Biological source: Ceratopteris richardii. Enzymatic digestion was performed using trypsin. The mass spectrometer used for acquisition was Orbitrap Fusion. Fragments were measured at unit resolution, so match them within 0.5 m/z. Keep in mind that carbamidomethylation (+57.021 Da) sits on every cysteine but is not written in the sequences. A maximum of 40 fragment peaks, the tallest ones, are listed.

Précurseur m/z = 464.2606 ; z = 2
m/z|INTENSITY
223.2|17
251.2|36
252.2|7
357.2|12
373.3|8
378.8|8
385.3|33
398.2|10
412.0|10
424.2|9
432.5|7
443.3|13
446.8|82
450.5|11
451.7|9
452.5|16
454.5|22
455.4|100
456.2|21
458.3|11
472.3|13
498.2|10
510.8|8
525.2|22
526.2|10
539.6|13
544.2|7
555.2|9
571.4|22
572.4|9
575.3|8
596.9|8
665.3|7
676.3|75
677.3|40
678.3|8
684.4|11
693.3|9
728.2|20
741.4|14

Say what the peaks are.
373.3 [y3]; 472.3 [y4]; 571.4 [y5]; 684.4 [y6]; 741.4 [y7]; 357.2 [b4]; 555.2 [b6]; 455.4 [precursor-H2O 2+]; 572.4 [y5 iso1]

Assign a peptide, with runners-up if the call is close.
GEGLVVEPK [99%]